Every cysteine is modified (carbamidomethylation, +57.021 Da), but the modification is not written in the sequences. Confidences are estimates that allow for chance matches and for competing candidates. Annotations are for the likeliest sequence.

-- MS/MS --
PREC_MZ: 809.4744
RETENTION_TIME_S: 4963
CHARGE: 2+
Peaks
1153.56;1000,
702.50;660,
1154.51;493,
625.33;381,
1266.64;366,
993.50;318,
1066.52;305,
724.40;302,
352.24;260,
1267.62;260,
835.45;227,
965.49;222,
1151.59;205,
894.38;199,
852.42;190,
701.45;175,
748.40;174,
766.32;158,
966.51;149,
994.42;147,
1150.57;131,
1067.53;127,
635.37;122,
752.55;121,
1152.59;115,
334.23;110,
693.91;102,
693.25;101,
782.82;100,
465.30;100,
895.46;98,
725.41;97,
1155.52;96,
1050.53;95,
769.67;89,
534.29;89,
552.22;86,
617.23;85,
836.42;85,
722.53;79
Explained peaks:
m/z 625.33: y6
m/z 724.40: y7
m/z 852.42: y8
m/z 965.49: y9
m/z 1066.52: y10
m/z 1153.56: y11
m/z 1266.64: y12
m/z 702.50: y13^2
m/z 352.24: b3
m/z 465.30: b4
m/z 552.22: b5
m/z 766.32: b7
m/z 894.38: b8
m/z 993.50: b9
m/z 1050.53: b10
m/z 835.45: y8-17
m/z 334.23: b3-18
m/z 534.29: b5-18
m/z 635.37: b6-18
m/z 748.40: b7-18
m/z 725.41: y7 isotope
m/z 836.42: y8-17 isotope
m/z 895.46: b8 isotope
m/z 966.51: y9 isotope
m/z 994.42: b9 isotope
m/z 1067.53: y10 isotope
m/z 1154.51: y11 isotope
m/z 1267.62: y12 isotope
Ranked matches:
1) ITHLSTLQVGSLNVK[+8.0142]: very high, 99%
Modified residues: a heavy SILAC label on K15 | Monoisotopic mass: 1616.9341 Da | Mass error: +0.1 ppm | Backbone bonds with an ion: 9 of 14 | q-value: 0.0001 | Protein match: Hydroxyacylglutathione hydrolase, mitochondrial (HAGH, Q16775) | Protein positions: 137-151 | Taxon: Homo sapiens | Neutral mass: 1616.934 Da

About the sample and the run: The sample was obtained from Homo sapiens. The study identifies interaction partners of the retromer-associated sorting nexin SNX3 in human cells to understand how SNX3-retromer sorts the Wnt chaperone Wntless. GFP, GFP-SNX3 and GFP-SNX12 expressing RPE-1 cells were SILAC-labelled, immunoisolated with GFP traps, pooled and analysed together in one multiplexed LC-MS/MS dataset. Recorded for this sample: strain: RPE-1; material: cell lysate; extract: GFP nanotrap immunoprecipitation; silac channels: GFP (light), GFP-SNX3 (medium), GFP-SNX12 (heavy). The proteins underwent trypsin digestion. Peptides were fragmented with CID and the spectra were recorded on LTQ Orbitrap Velos. Fragment m/z values are accurate only to about 0.5.